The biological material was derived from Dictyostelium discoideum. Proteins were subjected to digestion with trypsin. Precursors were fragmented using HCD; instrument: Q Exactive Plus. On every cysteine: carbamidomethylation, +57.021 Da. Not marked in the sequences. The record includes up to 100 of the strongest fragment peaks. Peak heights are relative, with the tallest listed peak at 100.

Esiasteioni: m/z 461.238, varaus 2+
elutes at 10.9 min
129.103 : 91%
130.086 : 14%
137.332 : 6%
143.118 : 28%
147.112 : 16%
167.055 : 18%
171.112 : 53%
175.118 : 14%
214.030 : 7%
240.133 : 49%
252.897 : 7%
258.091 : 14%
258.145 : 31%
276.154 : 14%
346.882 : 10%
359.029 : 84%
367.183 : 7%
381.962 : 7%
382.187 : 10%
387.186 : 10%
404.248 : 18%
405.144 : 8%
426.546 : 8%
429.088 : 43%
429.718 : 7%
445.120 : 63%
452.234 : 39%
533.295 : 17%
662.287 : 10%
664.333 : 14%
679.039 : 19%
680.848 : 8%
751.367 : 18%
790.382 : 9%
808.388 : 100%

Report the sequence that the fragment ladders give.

The precursor, m/z 461.238 with charge state 2+, has neutral mass 920.461 Da.

Series: y; read from: C-terminus; start: water plus a proton (19.018):
y1 147.112: +128.094 = K
y2 276.154: +129.042 = E
y3 404.248: +128.094 = K
y4 533.295: +129.047 = E
y5 664.333: +131.038 = M
y6 751.367: +87.034 = S
y7 808.388: +57.021 = G
Remainder from the last y ion to MH+: 113.08 = L/I

b series | from N-terminus | start H+ (1.007):
b2 171.112: +170.105 = a gap that may be A + V, or G + L/I (this step gives no order)
b3 258.145: +87.033 = S

The peptide assignment is LGSMEKEK, for which the calculated mass is 920.464 Da. Caveat: nothing in these steps tells L from I.

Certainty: almost certain, 99%
Fragment ions: y1-H2O (129.103), y1-NH3 (130.086), a2 (143.118), y1 (147.112), b2 (171.112), b3-H2O (240.133), b3 (258.145), y2 (276.154), y6-H2O++ (367.183), int(EKE) (387.186), y3 (404.248), int(GSME) (405.144), p-H2O++ (452.234), y4 (533.295), y5 (664.333), y6 (751.367), y7-H2O (790.382), y7 (808.388)